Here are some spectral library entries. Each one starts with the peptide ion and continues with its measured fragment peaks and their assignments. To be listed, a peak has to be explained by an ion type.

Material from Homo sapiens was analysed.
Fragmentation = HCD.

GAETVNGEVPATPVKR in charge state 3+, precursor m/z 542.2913
129.0666 ... 9 "b2"
169.0979 ... 5 "internal-PA"
172.0724 ... 10 "internal-NG"
175.1198 ... 11 "y1"
187.0722 ... 3 "internal-GE"
270.1457 ... 4 "internal-PAT"
286.1399 ... 3 "internal-GEV"
291.6915 ... 3 "y5-18(2+)"
301.1157 ... 19 "internal-NGE"
341.1472 ... 6 "b4-18"
359.1579 ... 3 "b4"
375.7361 ... 6 "y7-18(2+)"
384.7416 ... 13 "y7(2+)"
400.1845 ... 5 "internal-VNGE"
434.2773 ... 3 "y8(2+)"
440.2170 ... 4 "b5-18"
482.3146 ... 3 "y4-17"
499.3375 ... 22 "y4"
600.3860 ... 8 "y5"
671.4233 ... 9 "y6"
750.4670 ... 4 "y7-18"
768.4760 ... 100 "y7"
867.5445 ... 9 "y8"
1053.6135 ... 3 "y10"
Reliability: 90%

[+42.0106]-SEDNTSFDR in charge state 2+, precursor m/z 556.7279
130.0500 ... 47 "b1"
158.0922 ... 4 "y1-17"
175.1191 ... 72 "y1"
227.0655 ... 30 "internal-ED-18"
241.0815 ... 38 "b2-18"
245.0766 ... 21 "internal-ED"
273.1190 ... 15 "y2-17"
290.1459 ... 35 "y2"
341.1081 ... 8 "internal-EDN-18"
356.1089 ... 6 "b3-18"
359.1202 ... 4 "internal-EDN"
361.6617 ... 5 "y6-17(2+)"
374.1191 ... 4 "b3"
437.2137 ... 53 "y3"
506.2390 ... 4 "y4-18"
524.2462 ... 100 "y4"
607.2859 ... 7 "y5-18"
625.2947 ... 54 "y5"
721.3271 ... 18 "y6-18"
722.3093 ... 22 "y6-17"
739.3379 ... 49 "y6"
836.3479 ... 16 "y7-18"
837.3400 ... 29 "y7-17"
854.3694 ... 30 "y7"
966.3757 ... 6 "y8-17"
Reliability: 99%

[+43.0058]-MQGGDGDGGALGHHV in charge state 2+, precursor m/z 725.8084
186.0870 ... 9 "internal-QG"
255.1443 ... 32 "y2"
303.1111 ... 20 "b2"
358.1346 ... 13 "internal-QGGD"
360.1322 ... 13 "b3"
392.2026 ... 13 "y3"
449.2242 ... 34 "y4"
460.2226 ... 8 "y10(2+)"
562.3086 ... 20 "y5"
574.7556 ... 22 "y13(2+)"
629.7793 ... 37 "y14-18(2+)"
630.2740 ... 77 "y14-17(2+)"
633.3440 ... 10 "y6"
638.7849 ... 20 "y14(2+)"
690.3667 ... 12 "y7"
717.2895 ... 9 "precursor-17(2+)"
747.3875 ... 57 "y8"
862.4102 ... 16 "y9"
919.4355 ... 46 "y10"
1034.4581 ... 18 "y11"
1091.4824 ... 28 "y12"
1130.4956 ... 12 "y13-18"
1148.5048 ... 100 "y13"
1259.5372 ... 15 "y14-17"
Reliability: 99%